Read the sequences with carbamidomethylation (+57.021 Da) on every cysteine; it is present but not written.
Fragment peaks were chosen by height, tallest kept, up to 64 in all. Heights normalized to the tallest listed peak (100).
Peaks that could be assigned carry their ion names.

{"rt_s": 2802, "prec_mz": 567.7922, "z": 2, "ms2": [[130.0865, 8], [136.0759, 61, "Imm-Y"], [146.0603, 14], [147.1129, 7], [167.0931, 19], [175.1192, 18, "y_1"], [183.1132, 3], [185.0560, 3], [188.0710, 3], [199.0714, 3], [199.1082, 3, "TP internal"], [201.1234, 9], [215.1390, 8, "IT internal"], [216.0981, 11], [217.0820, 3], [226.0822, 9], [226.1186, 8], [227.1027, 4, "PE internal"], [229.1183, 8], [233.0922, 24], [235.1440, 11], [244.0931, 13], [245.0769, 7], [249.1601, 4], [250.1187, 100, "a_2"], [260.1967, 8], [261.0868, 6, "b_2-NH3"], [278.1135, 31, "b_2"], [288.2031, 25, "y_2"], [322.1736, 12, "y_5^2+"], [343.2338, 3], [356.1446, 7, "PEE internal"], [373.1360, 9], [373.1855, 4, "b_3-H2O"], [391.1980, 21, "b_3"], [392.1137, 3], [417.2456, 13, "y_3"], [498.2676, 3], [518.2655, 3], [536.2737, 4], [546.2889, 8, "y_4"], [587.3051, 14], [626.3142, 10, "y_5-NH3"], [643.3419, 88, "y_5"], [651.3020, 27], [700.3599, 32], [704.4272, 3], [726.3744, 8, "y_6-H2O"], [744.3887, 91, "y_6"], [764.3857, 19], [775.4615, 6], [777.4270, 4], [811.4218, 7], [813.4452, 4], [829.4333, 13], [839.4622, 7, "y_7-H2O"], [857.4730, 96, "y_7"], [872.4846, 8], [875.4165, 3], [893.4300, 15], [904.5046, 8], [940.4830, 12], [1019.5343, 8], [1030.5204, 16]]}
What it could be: {"NYITPEELR": "high, 99%"}
Modifications: none
Formula: C50H79N13O17
Calculated monoisotopic mass: 1133.5717 Da
Precursor mass error: -1.6 ppm
Intensity explained: 61%
Bond coverage: 7 of 8
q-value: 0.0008
Taxon: Mus musculus
Neutral mass: 1133.570 Da
Likely interfering peptide: NEEIDEM[Oxidation]IK [z=2] - y_1 147.1129, b_2 244.0931, y_2 260.1967, b_3 373.1360, y_4 536.2737, y_5 651.3020, y_6 764.3857, y_7 893.4300

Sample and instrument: The sample originates from Mus musculus. Sample details: material: soleus muscle fiber sarcoplasm, laser-microdissected; extract: tryptic digest. Peptides were produced with trypsin as the protease. Spectra from Q Exactive.